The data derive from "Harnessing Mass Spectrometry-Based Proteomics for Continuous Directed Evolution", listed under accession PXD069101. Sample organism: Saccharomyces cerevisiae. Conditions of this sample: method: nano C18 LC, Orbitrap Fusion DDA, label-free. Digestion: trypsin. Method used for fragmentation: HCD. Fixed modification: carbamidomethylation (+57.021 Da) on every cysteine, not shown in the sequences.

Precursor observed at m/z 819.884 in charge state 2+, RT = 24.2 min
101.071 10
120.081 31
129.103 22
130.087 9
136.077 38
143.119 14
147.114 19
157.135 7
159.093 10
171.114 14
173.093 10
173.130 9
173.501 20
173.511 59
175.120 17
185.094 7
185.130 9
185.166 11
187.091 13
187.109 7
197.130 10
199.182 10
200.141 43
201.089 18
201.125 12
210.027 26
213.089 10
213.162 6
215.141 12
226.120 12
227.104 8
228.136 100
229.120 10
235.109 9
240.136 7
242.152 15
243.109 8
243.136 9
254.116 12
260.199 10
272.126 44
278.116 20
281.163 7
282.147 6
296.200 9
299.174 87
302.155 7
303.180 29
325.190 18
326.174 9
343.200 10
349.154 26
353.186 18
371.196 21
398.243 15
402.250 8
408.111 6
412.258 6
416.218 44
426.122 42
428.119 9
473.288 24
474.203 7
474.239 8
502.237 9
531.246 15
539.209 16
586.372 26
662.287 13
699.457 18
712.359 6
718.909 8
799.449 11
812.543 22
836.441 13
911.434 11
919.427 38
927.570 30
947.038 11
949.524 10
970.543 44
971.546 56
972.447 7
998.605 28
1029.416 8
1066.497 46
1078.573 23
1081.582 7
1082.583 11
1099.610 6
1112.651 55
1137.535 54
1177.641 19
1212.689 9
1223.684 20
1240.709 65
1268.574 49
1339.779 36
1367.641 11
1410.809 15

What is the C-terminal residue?
Residue: lysine (K).

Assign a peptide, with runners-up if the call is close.
EAAVMAFGSIMDGPDK - 99%

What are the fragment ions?
immonium F: 120.081
y1-H2O: 129.103
y1-NH3: 130.087
y1: 147.114
a2: 173.093
b2: 201.089
int AAV: 242.152
b3-H2O: 254.116
b3: 272.126
int AVM: 302.155
a4: 343.200
b4-H2O: 353.186
b4: 371.196
y4: 416.218
a5: 474.239
b5: 502.237
y5: 531.246
y6: 662.287
y9: 919.427
y10: 1066.497
y11: 1137.535
y12: 1268.574
y13: 1367.641

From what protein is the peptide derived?
Importin subunit beta-1 (KAP95, Q06142), residues 387 to 402.

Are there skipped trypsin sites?
None present.

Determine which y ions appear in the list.
y1, y4, y5, y6, y9, y10, y11, y12 and y13.

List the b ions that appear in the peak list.
b2, b3, b4 and b5.